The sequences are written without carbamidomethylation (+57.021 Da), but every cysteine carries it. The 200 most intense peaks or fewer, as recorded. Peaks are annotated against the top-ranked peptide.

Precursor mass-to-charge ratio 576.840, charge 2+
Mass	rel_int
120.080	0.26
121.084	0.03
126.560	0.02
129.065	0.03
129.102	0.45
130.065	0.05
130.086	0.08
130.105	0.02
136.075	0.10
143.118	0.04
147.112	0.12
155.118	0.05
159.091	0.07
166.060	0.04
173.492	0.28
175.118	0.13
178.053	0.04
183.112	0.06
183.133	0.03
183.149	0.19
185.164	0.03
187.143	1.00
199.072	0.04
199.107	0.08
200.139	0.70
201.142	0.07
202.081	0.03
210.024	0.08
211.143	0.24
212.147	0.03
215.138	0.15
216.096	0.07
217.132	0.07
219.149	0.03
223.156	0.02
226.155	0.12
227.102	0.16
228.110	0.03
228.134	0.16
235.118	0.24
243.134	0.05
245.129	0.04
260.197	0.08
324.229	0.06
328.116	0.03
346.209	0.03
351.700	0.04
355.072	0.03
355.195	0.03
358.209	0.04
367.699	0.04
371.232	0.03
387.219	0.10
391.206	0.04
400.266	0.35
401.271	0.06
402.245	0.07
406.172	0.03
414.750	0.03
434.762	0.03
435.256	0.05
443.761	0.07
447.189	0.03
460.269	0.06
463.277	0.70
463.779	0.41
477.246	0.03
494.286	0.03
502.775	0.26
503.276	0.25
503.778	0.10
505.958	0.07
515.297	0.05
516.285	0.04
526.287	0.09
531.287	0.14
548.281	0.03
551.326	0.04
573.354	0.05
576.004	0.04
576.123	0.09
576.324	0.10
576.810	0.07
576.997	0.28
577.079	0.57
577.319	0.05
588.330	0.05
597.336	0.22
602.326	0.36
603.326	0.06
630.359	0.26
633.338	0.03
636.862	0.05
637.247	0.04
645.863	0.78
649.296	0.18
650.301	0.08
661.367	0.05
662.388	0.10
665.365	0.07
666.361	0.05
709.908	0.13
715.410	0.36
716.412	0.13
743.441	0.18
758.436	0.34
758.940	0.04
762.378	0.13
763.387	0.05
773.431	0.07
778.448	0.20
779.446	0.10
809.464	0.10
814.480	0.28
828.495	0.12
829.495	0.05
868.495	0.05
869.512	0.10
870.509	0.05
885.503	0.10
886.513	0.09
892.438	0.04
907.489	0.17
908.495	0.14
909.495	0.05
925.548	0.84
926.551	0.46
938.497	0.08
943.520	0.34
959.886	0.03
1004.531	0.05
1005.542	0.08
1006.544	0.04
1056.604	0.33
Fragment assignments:
  175.118 y1 +R
  400.266 y3 +PK
  515.297 y4 +D
  602.326 y5 +S
  715.410 y6 +I
  358.209 y6++
  828.495 y7 +L
  414.750 y7++
  925.548 y8 +P
  463.277 y8++
  228.134 b2 +NI
  200.139 a2
  324.229 internal-IPL
  526.287 internal-PLISD
  201.142 a2 13C
  401.271 y3 13C
  463.779 y8++ 13C
  603.326 y5 13C
  716.412 y6 13C
  829.495 y7 13C
  926.551 y8 13C
Shortlist:
1. NIPLISDPKR, probability 99%
Modified residues: none; Calculated mass: 1151.6663 Da; Share of listed intensity explained: 29%; Bonds covered: 7 of 9; Measured neutral mass: 1151.665 Da; Stretches of unproven order: N1-I2, P8-K9

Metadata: The sample under study is from Mus musculus. Proteolysis: trypsin. Acquired on Orbitrap Fusion Lumos with HCD.